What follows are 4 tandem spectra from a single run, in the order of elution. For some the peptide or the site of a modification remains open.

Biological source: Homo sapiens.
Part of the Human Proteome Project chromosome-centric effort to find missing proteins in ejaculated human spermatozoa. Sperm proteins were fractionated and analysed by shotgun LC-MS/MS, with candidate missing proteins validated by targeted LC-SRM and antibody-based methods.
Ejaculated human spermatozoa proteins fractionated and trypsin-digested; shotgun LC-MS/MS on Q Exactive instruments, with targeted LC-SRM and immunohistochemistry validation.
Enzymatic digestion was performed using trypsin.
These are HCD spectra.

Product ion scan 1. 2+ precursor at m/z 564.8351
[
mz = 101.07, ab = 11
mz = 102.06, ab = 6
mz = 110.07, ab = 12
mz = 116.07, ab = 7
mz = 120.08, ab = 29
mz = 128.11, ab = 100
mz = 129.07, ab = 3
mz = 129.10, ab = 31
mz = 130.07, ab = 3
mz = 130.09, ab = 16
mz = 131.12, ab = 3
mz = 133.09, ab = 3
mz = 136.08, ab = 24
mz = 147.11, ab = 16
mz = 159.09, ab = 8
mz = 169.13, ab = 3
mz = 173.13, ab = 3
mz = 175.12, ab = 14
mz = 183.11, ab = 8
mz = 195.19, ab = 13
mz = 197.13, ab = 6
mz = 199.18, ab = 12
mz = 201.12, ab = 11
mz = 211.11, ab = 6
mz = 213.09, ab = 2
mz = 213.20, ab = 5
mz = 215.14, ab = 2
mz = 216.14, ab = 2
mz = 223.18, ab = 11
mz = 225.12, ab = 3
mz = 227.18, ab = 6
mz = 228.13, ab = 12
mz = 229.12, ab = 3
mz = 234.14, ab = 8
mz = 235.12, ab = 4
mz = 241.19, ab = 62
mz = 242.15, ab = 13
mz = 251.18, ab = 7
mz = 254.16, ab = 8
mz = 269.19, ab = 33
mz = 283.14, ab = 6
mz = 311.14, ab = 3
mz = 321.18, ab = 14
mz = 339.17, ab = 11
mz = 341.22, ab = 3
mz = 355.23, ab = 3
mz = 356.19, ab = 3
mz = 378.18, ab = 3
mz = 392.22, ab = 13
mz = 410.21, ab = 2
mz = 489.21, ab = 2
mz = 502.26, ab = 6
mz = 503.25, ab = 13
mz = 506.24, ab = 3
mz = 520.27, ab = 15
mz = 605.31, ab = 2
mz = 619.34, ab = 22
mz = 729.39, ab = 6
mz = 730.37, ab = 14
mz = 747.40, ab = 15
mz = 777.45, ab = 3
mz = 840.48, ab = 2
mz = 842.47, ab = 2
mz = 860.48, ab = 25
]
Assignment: [Acetyl]-LLLQVQASSK (0.99)
Chemical formula: C50H89N13O16
Organism: Homo sapiens
Peak assignments:
[
mz = 101.07, ab = 11, id = Q immonium
mz = 102.06, ab = 6, id = ?
mz = 110.07, ab = 12, id = ?
mz = 116.07, ab = 7, id = ?
mz = 120.08, ab = 29, id = ?
mz = 128.11, ab = 100, id = a1
mz = 129.07, ab = 3, id = ?
mz = 129.10, ab = 31, id = y1-18
mz = 130.07, ab = 3, id = ?
mz = 130.09, ab = 16, id = y1-17
mz = 131.12, ab = 3, id = ?
mz = 133.09, ab = 3, id = ?
mz = 136.08, ab = 24, id = ?
mz = 147.11, ab = 16, id = y1
mz = 159.09, ab = 8, id = ?
mz = 169.13, ab = 3, id = ?
mz = 173.13, ab = 3, id = ?
mz = 175.12, ab = 14, id = ?
mz = 183.11, ab = 8, id = ?
mz = 195.19, ab = 13, id = ?
mz = 197.13, ab = 6, id = ?
mz = 199.18, ab = 12, id = internal LL-28
mz = 201.12, ab = 11, id = ?
mz = 211.11, ab = 6, id = ?
mz = 213.09, ab = 2, id = ?
mz = 213.20, ab = 5, id = ?
mz = 215.14, ab = 2, id = ?
mz = 216.14, ab = 2, id = y2-18
mz = 223.18, ab = 11, id = ?
mz = 225.12, ab = 3, id = ?
mz = 227.18, ab = 6, id = internal LL
mz = 228.13, ab = 12, id = internal QV
mz = 229.12, ab = 3, id = ?
mz = 234.14, ab = 8, id = y2
mz = 235.12, ab = 4, id = ?
mz = 241.19, ab = 62, id = a2
mz = 242.15, ab = 13, id = internal LQ
mz = 251.18, ab = 7, id = b2-18
mz = 254.16, ab = 8, id = ?
mz = 269.19, ab = 33, id = b2
mz = 283.14, ab = 6, id = ?
mz = 311.14, ab = 3, id = ?
mz = 321.18, ab = 14, id = y3
mz = 339.17, ab = 11, id = ?
mz = 341.22, ab = 3, id = internal LQV
mz = 355.23, ab = 3, id = internal LLQ
mz = 356.19, ab = 3, id = internal QVQ
mz = 378.18, ab = 3, id = ?
mz = 392.22, ab = 13, id = y4
mz = 410.21, ab = 2, id = ?
mz = 489.21, ab = 2, id = ?
mz = 502.26, ab = 6, id = y5-18
mz = 503.25, ab = 13, id = y5-17
mz = 506.24, ab = 3, id = ?
mz = 520.27, ab = 15, id = y5
mz = 605.31, ab = 2, id = ?
mz = 619.34, ab = 22, id = y6
mz = 729.39, ab = 6, id = y7-18
mz = 730.37, ab = 14, id = y7-17
mz = 747.40, ab = 15, id = y7
mz = 777.45, ab = 3, id = ?
mz = 840.48, ab = 2, id = ?
mz = 842.47, ab = 2, id = ?
mz = 860.48, ab = 25, id = y8
]

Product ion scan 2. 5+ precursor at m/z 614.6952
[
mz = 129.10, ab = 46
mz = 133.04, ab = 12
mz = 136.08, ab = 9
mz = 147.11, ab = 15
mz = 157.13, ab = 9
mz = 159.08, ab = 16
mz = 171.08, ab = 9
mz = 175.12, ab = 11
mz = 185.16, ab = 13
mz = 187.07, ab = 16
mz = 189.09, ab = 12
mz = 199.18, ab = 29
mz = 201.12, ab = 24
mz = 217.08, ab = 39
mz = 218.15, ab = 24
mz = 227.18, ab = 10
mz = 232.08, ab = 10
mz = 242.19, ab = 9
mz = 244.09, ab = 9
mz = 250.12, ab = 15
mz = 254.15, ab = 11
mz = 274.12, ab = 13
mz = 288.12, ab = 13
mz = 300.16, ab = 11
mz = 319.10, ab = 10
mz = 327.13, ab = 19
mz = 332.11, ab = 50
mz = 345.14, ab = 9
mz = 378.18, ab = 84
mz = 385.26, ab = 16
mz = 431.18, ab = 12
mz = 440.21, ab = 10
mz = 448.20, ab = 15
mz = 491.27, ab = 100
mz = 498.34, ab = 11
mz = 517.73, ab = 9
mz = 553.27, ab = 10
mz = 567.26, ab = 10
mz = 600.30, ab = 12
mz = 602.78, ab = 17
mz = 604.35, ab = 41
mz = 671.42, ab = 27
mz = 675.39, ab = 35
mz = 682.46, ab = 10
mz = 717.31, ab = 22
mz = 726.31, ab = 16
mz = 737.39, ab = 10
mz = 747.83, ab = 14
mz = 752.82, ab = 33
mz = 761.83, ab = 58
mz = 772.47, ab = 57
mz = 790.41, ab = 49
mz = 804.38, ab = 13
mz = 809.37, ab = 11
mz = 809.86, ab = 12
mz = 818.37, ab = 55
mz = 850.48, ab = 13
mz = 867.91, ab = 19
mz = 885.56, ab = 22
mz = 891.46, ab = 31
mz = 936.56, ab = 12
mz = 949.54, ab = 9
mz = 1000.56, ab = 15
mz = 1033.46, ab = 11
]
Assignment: LKENN[Deamidated]HC[Carbamidomethyl]HVAC[Carbamidomethyl]SALVTDDLTDAIIC[Carbamidomethyl]AK (0.55); or LKEN[Deamidated]NHC[Carbamidomethyl]HVAC[Carbamidomethyl]SALVTDDLTDAIIC[Carbamidomethyl]AK (0.45)
Organism: Homo sapiens
Peak assignments (top candidate):
[
mz = 129.10, ab = 46, id = y1-18
mz = 133.04, ab = 12, id = C(cam) immonium
mz = 136.08, ab = 9, id = ?
mz = 147.11, ab = 15, id = y1
mz = 157.13, ab = 9, id = ?
mz = 159.08, ab = 16, id = internal SA
mz = 171.08, ab = 9, id = ?
mz = 175.12, ab = 11, id = ?
mz = 185.16, ab = 13, id = ?
mz = 187.07, ab = 16, id = internal DA
mz = 189.09, ab = 12, id = internal TD-28
mz = 199.18, ab = 29, id = internal II-28
mz = 201.12, ab = 24, id = y2-17
mz = 217.08, ab = 39, id = internal TD
mz = 218.15, ab = 24, id = y2
mz = 227.18, ab = 10, id = internal II
mz = 232.08, ab = 10, id = internal AC[Carbamidomethyl]
mz = 242.19, ab = 9, id = b2
mz = 244.09, ab = 9, id = internal EN
mz = 250.12, ab = 15, id = ?
mz = 254.15, ab = 11, id = ?
mz = 274.12, ab = 13, id = internal IC[Carbamidomethyl]
mz = 288.12, ab = 13, id = internal TDA
mz = 300.16, ab = 11, id = internal DAI
mz = 319.10, ab = 10, id = ?
mz = 327.13, ab = 19, id = ?
mz = 332.11, ab = 50, id = internal TDD
mz = 345.14, ab = 9, id = ?
mz = 378.18, ab = 84, id = y3
mz = 385.26, ab = 16, id = ?
mz = 431.18, ab = 12, id = internal VTDD
mz = 440.21, ab = 10, id = ?
mz = 448.20, ab = 15, id = ?
mz = 491.27, ab = 100, id = y4
mz = 498.34, ab = 11, id = ?
mz = 517.73, ab = 9, id = b8^2
mz = 553.27, ab = 10, id = ?
mz = 567.26, ab = 10, id = b9^2
mz = 600.30, ab = 12, id = b5
mz = 602.78, ab = 17, id = b10^2
mz = 604.35, ab = 41, id = y5
mz = 671.42, ab = 27, id = ?
mz = 675.39, ab = 35, id = y6
mz = 682.46, ab = 10, id = ?
mz = 717.31, ab = 22, id = b12-18^2
mz = 726.31, ab = 16, id = b12^2
mz = 737.39, ab = 10, id = ?
mz = 747.83, ab = 14, id = ?
mz = 752.82, ab = 33, id = b13-18^2
mz = 761.83, ab = 58, id = b13^2
mz = 772.47, ab = 57, id = ?
mz = 790.41, ab = 49, id = y7
mz = 804.38, ab = 13, id = ?
mz = 809.37, ab = 11, id = b14-18^2
mz = 809.86, ab = 12, id = b14-17^2
mz = 818.37, ab = 55, id = b14^2
mz = 850.48, ab = 13, id = ?
mz = 867.91, ab = 19, id = b15^2
mz = 885.56, ab = 22, id = ?
mz = 891.46, ab = 31, id = y8
mz = 936.56, ab = 12, id = ?
mz = 949.54, ab = 9, id = ?
mz = 1000.56, ab = 15, id = ?
mz = 1033.46, ab = 11, id = b18^2
]

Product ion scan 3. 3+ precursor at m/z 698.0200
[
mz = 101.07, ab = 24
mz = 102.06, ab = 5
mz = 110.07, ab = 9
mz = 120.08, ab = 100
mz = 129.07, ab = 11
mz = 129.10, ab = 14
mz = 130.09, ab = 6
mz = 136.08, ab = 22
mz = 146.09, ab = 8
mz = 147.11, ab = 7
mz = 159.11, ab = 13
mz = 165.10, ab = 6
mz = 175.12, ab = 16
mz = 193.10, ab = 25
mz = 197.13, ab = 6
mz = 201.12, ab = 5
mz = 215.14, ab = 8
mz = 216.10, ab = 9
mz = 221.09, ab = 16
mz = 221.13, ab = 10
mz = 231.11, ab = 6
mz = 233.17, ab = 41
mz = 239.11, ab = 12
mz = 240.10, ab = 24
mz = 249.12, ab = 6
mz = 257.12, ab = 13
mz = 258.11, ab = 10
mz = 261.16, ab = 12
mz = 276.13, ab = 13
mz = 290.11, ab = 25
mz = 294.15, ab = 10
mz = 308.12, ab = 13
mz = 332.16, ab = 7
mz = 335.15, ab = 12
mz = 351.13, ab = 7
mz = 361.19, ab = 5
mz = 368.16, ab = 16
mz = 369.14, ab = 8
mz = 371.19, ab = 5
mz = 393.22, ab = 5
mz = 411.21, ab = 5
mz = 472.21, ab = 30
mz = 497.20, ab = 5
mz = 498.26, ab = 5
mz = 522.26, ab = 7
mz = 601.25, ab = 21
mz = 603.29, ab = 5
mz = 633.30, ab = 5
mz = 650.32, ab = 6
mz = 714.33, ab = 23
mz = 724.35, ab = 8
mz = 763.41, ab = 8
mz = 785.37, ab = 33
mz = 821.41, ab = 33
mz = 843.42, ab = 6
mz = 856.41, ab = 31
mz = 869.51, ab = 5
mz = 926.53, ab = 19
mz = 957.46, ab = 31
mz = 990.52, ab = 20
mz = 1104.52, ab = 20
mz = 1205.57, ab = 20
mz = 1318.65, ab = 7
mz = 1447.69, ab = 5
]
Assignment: LFQQQQLTFTAALEHC[Carbamidomethyl]R at M+1 (0.85)
Chemical formula: C92H143N27O27S
Organism: Homo sapiens
Peak assignments:
[
mz = 101.07, ab = 24, id = Q immonium
mz = 102.06, ab = 5, id = E immonium
mz = 110.07, ab = 9, id = H immonium
mz = 120.08, ab = 100, id = F immonium
mz = 129.07, ab = 11, id = ?
mz = 129.10, ab = 14, id = ?
mz = 130.09, ab = 6, id = ?
mz = 136.08, ab = 22, id = ?
mz = 146.09, ab = 8, id = ?
mz = 147.11, ab = 7, id = ?
mz = 159.11, ab = 13, id = ?
mz = 165.10, ab = 6, id = ?
mz = 175.12, ab = 16, id = y1
mz = 193.10, ab = 25, id = ?
mz = 197.13, ab = 6, id = internal LT-18
mz = 201.12, ab = 5, id = ?
mz = 215.14, ab = 8, id = internal LT
mz = 216.10, ab = 9, id = ?
mz = 221.09, ab = 16, id = ?
mz = 221.13, ab = 10, id = internal TF-28
mz = 231.11, ab = 6, id = internal TF-18
mz = 233.17, ab = 41, id = a2
mz = 239.11, ab = 12, id = ?
mz = 240.10, ab = 24, id = ?
mz = 249.12, ab = 6, id = internal TF
mz = 257.12, ab = 13, id = internal QQ
mz = 258.11, ab = 10, id = ?
mz = 261.16, ab = 12, id = b2
mz = 276.13, ab = 13, id = internal FQ
mz = 290.11, ab = 25, id = ?
mz = 294.15, ab = 10, id = ?
mz = 308.12, ab = 13, id = ?
mz = 332.16, ab = 7, id = ?
mz = 335.15, ab = 12, id = y2
mz = 351.13, ab = 7, id = ?
mz = 361.19, ab = 5, id = ?
mz = 368.16, ab = 16, id = ?
mz = 369.14, ab = 8, id = ?
mz = 371.19, ab = 5, id = ?
mz = 393.22, ab = 5, id = ?
mz = 411.21, ab = 5, id = ?
mz = 472.21, ab = 30, id = y3
mz = 497.20, ab = 5, id = ?
mz = 498.26, ab = 5, id = ?
mz = 522.26, ab = 7, id = ?
mz = 601.25, ab = 21, id = y4
mz = 603.29, ab = 5, id = y10^2
mz = 633.30, ab = 5, id = ?
mz = 650.32, ab = 6, id = ?
mz = 714.33, ab = 23, id = y5
mz = 724.35, ab = 8, id = ?
mz = 763.41, ab = 8, id = ?
mz = 785.37, ab = 33, id = y6
mz = 821.41, ab = 33, id = ?
mz = 843.42, ab = 6, id = y14-17^2
mz = 856.41, ab = 31, id = y7
mz = 869.51, ab = 5, id = ?
mz = 926.53, ab = 19, id = ?
mz = 957.46, ab = 31, id = y8
mz = 990.52, ab = 20, id = ?
mz = 1104.52, ab = 20, id = y9
mz = 1205.57, ab = 20, id = y10
mz = 1318.65, ab = 7, id = y11
mz = 1447.69, ab = 5, id = ?
]

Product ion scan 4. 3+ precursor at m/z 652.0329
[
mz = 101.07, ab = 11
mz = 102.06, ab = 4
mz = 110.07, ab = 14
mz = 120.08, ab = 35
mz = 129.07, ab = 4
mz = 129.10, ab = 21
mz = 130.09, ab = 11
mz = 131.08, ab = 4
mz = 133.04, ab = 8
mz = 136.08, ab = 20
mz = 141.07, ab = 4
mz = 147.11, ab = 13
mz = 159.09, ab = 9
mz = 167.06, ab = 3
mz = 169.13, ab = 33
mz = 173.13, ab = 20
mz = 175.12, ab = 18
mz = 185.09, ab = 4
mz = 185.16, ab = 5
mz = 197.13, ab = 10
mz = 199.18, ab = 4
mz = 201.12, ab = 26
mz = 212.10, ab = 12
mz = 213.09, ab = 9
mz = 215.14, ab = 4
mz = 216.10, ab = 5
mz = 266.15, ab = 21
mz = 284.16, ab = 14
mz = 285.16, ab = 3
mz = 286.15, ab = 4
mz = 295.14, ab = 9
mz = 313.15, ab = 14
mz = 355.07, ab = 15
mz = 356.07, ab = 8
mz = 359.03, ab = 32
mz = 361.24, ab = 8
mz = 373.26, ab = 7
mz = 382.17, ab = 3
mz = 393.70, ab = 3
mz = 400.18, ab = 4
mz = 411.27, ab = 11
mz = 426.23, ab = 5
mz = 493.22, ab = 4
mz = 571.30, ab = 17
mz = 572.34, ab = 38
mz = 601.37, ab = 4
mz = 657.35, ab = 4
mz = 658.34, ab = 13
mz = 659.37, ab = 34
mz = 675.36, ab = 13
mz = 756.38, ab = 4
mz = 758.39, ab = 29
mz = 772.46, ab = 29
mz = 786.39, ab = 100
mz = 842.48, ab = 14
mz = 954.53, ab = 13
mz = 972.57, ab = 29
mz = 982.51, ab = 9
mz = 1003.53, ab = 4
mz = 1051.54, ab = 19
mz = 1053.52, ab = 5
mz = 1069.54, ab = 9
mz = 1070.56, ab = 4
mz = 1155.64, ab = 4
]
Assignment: [Acetyl]-RVLC[Carbamidomethyl]SQPVSILSPNTLK (0.99)
Chemical formula: C85H148N24O26S
Organism: Homo sapiens
Peak assignments:
[
mz = 101.07, ab = 11, id = Q immonium
mz = 102.06, ab = 4, id = ?
mz = 110.07, ab = 14, id = ?
mz = 120.08, ab = 35, id = ?
mz = 129.07, ab = 4, id = ?
mz = 129.10, ab = 21, id = y1-18
mz = 130.09, ab = 11, id = y1-17
mz = 131.08, ab = 4, id = ?
mz = 133.04, ab = 8, id = C(cam) immonium
mz = 136.08, ab = 20, id = ?
mz = 141.07, ab = 4, id = ?
mz = 147.11, ab = 13, id = y1
mz = 159.09, ab = 9, id = ?
mz = 167.06, ab = 3, id = ?
mz = 169.13, ab = 33, id = ?
mz = 173.13, ab = 20, id = ?
mz = 175.12, ab = 18, id = ?
mz = 185.09, ab = 4, id = ?
mz = 185.16, ab = 5, id = ?
mz = 197.13, ab = 10, id = ?
mz = 199.18, ab = 4, id = ?
mz = 201.12, ab = 26, id = ?
mz = 212.10, ab = 12, id = ?
mz = 213.09, ab = 9, id = ?
mz = 215.14, ab = 4, id = ?
mz = 216.10, ab = 5, id = ?
mz = 266.15, ab = 21, id = internal PVS-18
mz = 284.16, ab = 14, id = internal PVS
mz = 285.16, ab = 3, id = ?
mz = 286.15, ab = 4, id = b4^2
mz = 295.14, ab = 9, id = internal SQP-18
mz = 313.15, ab = 14, id = internal SQP
mz = 355.07, ab = 15, id = ?
mz = 356.07, ab = 8, id = ?
mz = 359.03, ab = 32, id = ?
mz = 361.24, ab = 8, id = y3
mz = 373.26, ab = 7, id = ?
mz = 382.17, ab = 3, id = ?
mz = 393.70, ab = 3, id = b6^2
mz = 400.18, ab = 4, id = internal SPNT
mz = 411.27, ab = 11, id = b3
mz = 426.23, ab = 5, id = internal PNTL
mz = 493.22, ab = 4, id = ?
mz = 571.30, ab = 17, id = b4
mz = 572.34, ab = 38, id = y5
mz = 601.37, ab = 4, id = ?
mz = 657.35, ab = 4, id = ?
mz = 658.34, ab = 13, id = b5
mz = 659.37, ab = 34, id = y6
mz = 675.36, ab = 13, id = ?
mz = 756.38, ab = 4, id = ?
mz = 758.39, ab = 29, id = ?
mz = 772.46, ab = 29, id = y7
mz = 786.39, ab = 100, id = b6
mz = 842.48, ab = 14, id = ?
mz = 954.53, ab = 13, id = ?
mz = 972.57, ab = 29, id = y9
mz = 982.51, ab = 9, id = b8
mz = 1003.53, ab = 4, id = ?
mz = 1051.54, ab = 19, id = b9-18
mz = 1053.52, ab = 5, id = ?
mz = 1069.54, ab = 9, id = b9
mz = 1070.56, ab = 4, id = ?
mz = 1155.64, ab = 4, id = ?
]